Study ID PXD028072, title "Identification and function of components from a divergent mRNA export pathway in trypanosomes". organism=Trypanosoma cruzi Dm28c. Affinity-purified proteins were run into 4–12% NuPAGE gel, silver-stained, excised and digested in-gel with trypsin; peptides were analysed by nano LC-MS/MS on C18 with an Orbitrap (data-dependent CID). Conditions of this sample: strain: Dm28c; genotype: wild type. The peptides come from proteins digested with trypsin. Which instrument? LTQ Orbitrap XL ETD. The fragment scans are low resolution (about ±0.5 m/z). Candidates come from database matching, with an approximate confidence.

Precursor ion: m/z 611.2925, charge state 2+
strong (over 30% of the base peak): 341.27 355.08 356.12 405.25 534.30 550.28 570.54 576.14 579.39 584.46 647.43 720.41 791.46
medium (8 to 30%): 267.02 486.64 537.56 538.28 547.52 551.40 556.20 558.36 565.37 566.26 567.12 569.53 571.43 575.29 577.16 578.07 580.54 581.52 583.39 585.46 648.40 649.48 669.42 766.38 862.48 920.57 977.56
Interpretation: M(+15.99)PGEAAVTSAGSK
Match probability: 0.90
Modified residues: oxidation on M1 | Elemental formula: C49H84N14O20S | Calculated mass: 1220.5707 Da | Explained intensity: 15% | Taxon: Trypanosoma cruzi | Observed mass: 1220.570 Da | Order not shown by the fragments: M1-P2, T8-K13
Fragment assignments: 720.41: y8+, 791.46: y9+, 550.28: y6+, 977.56: y11+, 649.48: y7+, 920.57: y10+